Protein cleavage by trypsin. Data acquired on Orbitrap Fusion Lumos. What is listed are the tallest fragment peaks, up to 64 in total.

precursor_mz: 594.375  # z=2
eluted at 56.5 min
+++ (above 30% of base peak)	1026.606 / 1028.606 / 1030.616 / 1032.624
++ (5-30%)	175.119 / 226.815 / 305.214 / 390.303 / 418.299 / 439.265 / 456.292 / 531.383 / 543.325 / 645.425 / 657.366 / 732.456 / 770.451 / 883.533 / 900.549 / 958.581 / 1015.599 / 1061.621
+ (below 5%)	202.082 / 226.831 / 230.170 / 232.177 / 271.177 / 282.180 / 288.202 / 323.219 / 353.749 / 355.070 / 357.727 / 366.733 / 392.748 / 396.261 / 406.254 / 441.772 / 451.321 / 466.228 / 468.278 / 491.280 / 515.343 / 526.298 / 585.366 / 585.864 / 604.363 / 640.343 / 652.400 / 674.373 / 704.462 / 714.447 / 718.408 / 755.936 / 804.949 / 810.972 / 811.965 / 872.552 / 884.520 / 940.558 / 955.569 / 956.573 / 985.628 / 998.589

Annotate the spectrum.
175.119 y1
770.451 y7
418.299 b1
900.549 b6
732.456 b4
439.265 y4-NH3
531.383 b2
645.425 b3
456.292 y4
390.303 a1
657.366 y6
543.325 y5
305.214 tag ion
271.177 y2-NH3
640.343 y6-NH3
714.447 b4-H2O
526.298 y5-NH3
872.552 a6
585.864 parent-NH3(2+)
704.462 a4
288.202 y2
585.366 parent-H2O(2+)
282.180 int PAI

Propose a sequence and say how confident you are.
{"[TMTpro]-IINSPAIR": "near certain"}

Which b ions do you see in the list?
b1, b2, b3, b4 and b6.

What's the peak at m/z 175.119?
The peak at m/z 175.119 belongs to y1, i.e. the last residue (R), charge 1+.

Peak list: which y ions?
y1, y2, y4, y5, y6 and y7.